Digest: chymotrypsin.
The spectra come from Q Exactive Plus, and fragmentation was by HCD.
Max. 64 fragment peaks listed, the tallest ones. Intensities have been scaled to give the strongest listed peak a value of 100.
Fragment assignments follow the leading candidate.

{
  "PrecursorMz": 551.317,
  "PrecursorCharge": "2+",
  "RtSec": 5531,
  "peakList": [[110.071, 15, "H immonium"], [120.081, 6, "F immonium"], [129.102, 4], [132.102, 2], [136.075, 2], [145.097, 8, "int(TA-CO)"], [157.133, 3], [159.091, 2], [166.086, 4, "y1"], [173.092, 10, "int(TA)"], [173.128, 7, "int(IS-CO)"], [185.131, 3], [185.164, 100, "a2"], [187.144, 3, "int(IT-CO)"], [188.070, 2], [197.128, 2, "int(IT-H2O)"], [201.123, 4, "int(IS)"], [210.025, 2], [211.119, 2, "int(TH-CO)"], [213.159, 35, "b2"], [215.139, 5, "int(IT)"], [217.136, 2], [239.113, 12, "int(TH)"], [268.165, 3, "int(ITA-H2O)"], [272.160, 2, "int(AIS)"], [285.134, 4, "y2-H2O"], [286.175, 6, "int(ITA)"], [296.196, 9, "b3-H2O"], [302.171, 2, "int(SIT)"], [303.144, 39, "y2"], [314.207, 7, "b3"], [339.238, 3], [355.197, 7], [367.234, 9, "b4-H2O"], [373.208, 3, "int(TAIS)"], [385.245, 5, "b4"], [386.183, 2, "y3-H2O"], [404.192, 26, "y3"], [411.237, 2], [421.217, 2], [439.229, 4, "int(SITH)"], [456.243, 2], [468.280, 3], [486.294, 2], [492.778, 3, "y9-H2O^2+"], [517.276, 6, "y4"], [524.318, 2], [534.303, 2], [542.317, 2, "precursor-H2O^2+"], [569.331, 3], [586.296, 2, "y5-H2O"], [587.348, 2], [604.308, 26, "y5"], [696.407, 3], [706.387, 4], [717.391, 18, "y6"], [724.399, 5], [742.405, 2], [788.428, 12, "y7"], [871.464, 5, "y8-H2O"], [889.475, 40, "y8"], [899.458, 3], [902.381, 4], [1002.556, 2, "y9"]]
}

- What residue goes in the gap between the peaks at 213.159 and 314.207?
  Peak-to-peak difference 101.048; matches threonine (T), residue mass 101.048.

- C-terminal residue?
  Residue: phenylalanine (F).

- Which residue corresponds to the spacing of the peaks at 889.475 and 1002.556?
  For a gap of 113.081, the match is leucine or isoleucine (L/I), with residue mass 113.084.

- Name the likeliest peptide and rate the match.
  VITAISITHF (confidence 0.99)

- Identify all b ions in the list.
  b2, b3 and b4.

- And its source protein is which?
  Sorting nexin-27 (SNX27, Q96L92), residues 442 to 451.

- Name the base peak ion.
  m/z 185.164 is due to a2, that is, the first 2 residues (VI), charge 1+, minus CO.

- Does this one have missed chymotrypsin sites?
  Missed sites: 0.